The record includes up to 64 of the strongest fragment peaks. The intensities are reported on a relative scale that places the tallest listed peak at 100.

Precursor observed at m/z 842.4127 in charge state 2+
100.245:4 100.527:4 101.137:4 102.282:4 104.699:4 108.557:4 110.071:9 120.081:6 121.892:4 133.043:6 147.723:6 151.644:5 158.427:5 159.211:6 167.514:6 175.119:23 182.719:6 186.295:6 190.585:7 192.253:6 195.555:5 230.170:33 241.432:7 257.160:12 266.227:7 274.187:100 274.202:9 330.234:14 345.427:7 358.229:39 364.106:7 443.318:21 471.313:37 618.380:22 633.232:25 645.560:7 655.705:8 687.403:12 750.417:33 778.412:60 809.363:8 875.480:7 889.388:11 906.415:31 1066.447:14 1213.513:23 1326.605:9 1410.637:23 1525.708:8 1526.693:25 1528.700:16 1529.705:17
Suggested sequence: (+229.16)-GAIFC(+57.02)PPC(+57.02)YDVR
Conf.: secure, 99%
Also possible: -
Intensity explained: 70%; Backbone bonds with an ion: 7 of 11; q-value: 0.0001; Neutral mass: 1682.811 Da; Residues the ladder does not order: G1-A2, P7-D10
Fragment annotation: imm(F) (120.08), imm(C(cam)) (133.04), y1 (175.12), intact tag (230.17), y2-NH3 (257.16), y2 (274.19), a2 (330.23), b2 (358.23), a3 (443.32), b3 (471.31), b4 (618.38), internal-PPC(+57.02)YD (633.23), a5 (750.42), b5 (778.41), y6 (809.36), y7-NH3 (889.39), y7 (906.42), y8 (1066.45), y9 (1213.51), y10 (1326.61), b10 (1410.64)

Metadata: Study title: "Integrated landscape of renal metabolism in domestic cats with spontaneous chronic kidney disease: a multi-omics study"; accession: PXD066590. Taxon: Felis catus. Experimental condition: material: kidney medulla. Proteins were subjected to digestion with trypsin. Tandem mass spectra were obtained on Orbitrap Fusion Lumos.